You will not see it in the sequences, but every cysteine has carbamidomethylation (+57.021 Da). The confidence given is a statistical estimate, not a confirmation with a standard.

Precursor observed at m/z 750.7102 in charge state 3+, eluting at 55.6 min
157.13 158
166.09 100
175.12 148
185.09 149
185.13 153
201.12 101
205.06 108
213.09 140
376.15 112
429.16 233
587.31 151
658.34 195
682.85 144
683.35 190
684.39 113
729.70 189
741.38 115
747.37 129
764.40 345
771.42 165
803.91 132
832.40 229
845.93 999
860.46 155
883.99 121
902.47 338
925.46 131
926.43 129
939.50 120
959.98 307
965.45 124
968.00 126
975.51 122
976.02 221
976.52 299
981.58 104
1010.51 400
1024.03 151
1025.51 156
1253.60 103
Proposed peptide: ETTDIYCTREPLLAFHQR
Assignment confidence: very likely
Modifications: only the fixed ones | Precursor error: +8.4 ppm | Intensity explained: 54% | From protein: PCI domain-containing protein (100114055, A0A7M7G7B9) | Protein positions: 425-442 | Taxon: Nasonia vitripennis | Order taken from the database: E1-T2, T8-L12, F15-Q17
Annotated peaks:
845.93 y_13++
1010.51 y_16++
764.40 y_12++
902.47 y_14++
959.98 y_15++
429.16 b_4-H2O
832.40 b_14++
658.34 y_5
771.42 y_6
157.13 int(LA-CO)
185.13 int(LA)
587.31 y_4
175.12 y_1
213.09 b_2-H2O
684.39 y_11++

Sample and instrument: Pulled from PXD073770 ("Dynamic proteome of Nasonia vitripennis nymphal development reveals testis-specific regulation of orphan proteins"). The analysed material came from Nasonia vitripennis. Enzyme: trypsin. MS instrument: Q Exactive HF.